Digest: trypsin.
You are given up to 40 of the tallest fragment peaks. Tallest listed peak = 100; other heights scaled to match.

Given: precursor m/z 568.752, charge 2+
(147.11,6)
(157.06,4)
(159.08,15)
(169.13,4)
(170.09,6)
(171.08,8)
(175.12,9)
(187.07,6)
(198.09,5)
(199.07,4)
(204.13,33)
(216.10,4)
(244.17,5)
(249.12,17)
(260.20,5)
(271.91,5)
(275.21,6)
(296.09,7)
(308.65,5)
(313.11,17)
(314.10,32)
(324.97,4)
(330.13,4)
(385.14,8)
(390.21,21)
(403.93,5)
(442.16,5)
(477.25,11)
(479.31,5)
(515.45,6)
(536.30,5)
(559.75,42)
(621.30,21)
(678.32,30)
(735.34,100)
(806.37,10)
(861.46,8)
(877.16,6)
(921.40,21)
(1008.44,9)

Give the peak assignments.
m/z 147.11: y1 +K
m/z 204.13: y2 +G
m/z 390.21: y3 +W
m/z 477.25: y4 +S
m/z 621.30: y6 +GS
m/z 678.32: y7 +G
m/z 735.34: y8 +G
m/z 806.37: y9 +A
m/z 921.40: y10 +D
m/z 1008.44: y11 +S
m/z 216.10: b2 +QS
m/z 198.09: b2-H2O
m/z 199.07: b2-NH3
m/z 313.11: b3-H2O
m/z 314.10: b3-NH3
m/z 385.14: b4-NH3
m/z 442.16: b5-NH3
m/z 559.75: parent-H2O++
m/z 187.07: internal DA

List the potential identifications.
QSDAGGGSSWGK
Match confidence: 0.99
Other contenders: n/a

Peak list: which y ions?
y1, y2, y3, y4, y6, y7, y8, y9, y10 and y11.

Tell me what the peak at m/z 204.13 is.
Assignment for m/z 204.13: y2, i.e. the last 2 residues (GK), charge 1+.

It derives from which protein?
Protein RNA-directed DNA methylation 3 (RDM3, F4JW79), residues 1232 to 1243 (not unique: other genes encoding it, 4).

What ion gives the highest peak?
The annotation at m/z 735.34 is y8, which stands for the last 8 residues (GGGSSWGK), charge 1+.